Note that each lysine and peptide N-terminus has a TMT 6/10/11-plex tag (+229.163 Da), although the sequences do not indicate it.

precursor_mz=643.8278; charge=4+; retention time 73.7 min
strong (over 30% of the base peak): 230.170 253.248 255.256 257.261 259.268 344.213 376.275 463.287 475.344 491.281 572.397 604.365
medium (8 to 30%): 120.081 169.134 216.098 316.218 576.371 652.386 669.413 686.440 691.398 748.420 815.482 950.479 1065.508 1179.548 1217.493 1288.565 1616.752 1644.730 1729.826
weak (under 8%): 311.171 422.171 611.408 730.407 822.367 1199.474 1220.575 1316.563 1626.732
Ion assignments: y1+ 376.275 | y2+ 475.344 | y3+ 572.397 | y4+ 686.440 | y5+ 815.482 | b1+ 344.213 | b2+ 491.281 | b3+ 604.365 | b4+ 691.398 | b5+ 748.420 | b7+ 950.479 | b9+ 1217.493 | b10+ 1316.563 | b13+ 1644.730 | y4-NH3+ 669.413 | b5-H2O+ 730.407 | b9-H2O+ 1199.474 | b13-H2O+ 1626.732 | a1+ 316.218 | a2+ 463.287 | a3+ 576.371 | a10+ 1288.565 | a13+ 1616.752 | int. SQ 216.098 | int. NPV 311.171 | immonium F 120.081 | tag ion 230.170
Best candidate: NFLSGSDDNVISQIENPVK with a calcium ion in place of two protons (+37.947 Da) (unlocalised)
Certainty: 90%

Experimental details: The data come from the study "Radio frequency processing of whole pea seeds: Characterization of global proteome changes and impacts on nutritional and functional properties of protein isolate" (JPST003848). The sample comes from Lathyrus oleraceus subsp. oleraceus. Recorded for this sample: material: seed protein isolate. The protease here was trypsin. Spectra were acquired on Q Exactive.